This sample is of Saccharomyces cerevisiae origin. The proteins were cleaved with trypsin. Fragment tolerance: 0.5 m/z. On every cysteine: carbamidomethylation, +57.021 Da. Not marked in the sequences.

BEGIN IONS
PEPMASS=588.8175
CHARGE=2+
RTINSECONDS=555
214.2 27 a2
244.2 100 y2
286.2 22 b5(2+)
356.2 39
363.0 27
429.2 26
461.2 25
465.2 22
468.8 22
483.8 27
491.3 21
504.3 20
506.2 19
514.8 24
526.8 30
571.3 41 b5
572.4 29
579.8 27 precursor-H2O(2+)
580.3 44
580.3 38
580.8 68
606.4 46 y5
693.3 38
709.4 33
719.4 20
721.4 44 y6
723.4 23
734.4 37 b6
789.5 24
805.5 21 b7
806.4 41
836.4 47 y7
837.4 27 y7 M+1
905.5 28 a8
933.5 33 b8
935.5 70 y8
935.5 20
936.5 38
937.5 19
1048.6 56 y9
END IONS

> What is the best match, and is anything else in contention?
KLVDDYAQPK (almost certain, 99%)

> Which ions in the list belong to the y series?
y2, y5, y6, y7, y8 and y9.

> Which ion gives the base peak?
m/z 244.2 is labelled y2, which refers to the last 2 residues (PK), charge 1+.

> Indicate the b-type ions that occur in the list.
b5, b6, b7 and b8.